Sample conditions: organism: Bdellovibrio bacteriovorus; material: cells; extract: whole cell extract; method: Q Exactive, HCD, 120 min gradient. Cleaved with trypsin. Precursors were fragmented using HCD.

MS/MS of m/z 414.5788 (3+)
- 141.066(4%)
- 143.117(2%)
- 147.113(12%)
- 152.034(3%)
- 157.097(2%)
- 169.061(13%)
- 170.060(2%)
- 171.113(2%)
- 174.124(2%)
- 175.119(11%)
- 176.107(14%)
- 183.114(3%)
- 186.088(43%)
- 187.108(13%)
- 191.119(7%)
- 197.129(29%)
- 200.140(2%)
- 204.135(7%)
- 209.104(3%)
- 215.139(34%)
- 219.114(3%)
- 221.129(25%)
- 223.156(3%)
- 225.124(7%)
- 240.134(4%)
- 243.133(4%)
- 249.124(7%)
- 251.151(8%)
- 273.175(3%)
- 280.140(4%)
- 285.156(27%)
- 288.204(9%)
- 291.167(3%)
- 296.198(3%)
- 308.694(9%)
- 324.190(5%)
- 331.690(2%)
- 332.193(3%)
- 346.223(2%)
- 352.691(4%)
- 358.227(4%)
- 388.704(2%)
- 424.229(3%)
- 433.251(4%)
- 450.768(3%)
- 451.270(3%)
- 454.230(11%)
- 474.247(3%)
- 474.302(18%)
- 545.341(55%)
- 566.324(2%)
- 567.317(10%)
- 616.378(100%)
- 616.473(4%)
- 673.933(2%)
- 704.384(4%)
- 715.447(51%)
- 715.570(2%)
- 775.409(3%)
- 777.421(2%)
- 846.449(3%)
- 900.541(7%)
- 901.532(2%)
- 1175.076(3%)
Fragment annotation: 175.119 y1 +R, 288.204 y2 +I, 474.302 y3 +K(cm), 545.341 y4 +A, 273.175 y4^2+, 616.378 y5 +A, 308.694 y5^2+, 715.447 y6 +V, 358.227 y6^2+, 450.768 y8^2+ +GQ, 243.133 b2 +EL, 225.124 b2-H2O, 324.190 b3-H2O, 215.139 a2, 143.117 int. VA-CO, 157.097 int. VG, 171.113 int. VA, 186.088 int. GQ, 285.156 int. VGQ, 451.270 y8^2+ isotope
Interpretation: ELVGQVAAK(cm)IR
Probability: 75%
Other candidates: something else, 25%